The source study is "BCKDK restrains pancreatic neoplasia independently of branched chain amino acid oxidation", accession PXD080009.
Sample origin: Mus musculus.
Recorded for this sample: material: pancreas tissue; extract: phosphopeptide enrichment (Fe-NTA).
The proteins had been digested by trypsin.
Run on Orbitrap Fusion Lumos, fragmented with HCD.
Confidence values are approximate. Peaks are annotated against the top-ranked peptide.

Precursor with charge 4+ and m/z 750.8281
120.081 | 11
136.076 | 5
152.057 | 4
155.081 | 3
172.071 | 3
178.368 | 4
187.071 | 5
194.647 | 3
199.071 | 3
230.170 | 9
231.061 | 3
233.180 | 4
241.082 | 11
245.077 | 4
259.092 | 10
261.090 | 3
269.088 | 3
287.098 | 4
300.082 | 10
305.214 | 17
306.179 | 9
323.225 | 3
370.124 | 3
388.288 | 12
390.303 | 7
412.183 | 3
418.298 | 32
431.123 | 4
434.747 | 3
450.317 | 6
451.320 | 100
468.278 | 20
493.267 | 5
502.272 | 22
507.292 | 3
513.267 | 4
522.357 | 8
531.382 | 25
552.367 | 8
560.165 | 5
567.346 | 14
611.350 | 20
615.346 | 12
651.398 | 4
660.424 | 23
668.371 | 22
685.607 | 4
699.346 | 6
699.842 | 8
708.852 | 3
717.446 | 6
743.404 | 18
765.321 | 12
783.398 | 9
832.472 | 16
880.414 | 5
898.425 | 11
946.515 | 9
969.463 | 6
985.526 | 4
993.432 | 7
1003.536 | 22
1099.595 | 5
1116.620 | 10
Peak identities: y1 451.320, y2 611.350, y2++ 306.179, y3 668.371, y4 783.398, y5 898.425, y6 969.463, b1 418.298, b2 531.382, b3 660.424, b4 717.446, b5 832.472, b6 946.515, b7 1003.536, b8 1116.620, y5-H2O 880.414, b7-H2O 985.526, b8-NH3 1099.595, a1 390.303, NG internal 172.071, EG internal 187.071, DD internal 231.061, EE-H2O internal 241.082, EE internal 259.092, ME internal 261.090, GDN internal 287.098, whole tag 305.214
Leading candidate: (+304.21)-ILEGDNGLDS(+79.97)DMEEEADDGC(+57.02)K(+304.21)
Assignment confidence: confident, 99%
Chemical formula: C106[13C]14H193N26[15N]4O52PS2
Theoretical neutral mass: 2999.2910 Da
Matched intensity: 60%
Protein: Caspase activity and apoptosis inhibitor 1 (Caap1, Q8VDY9)
Residues: 174-194
Observed mass: 2999.283 Da
Stretches of unproven order: D9-E15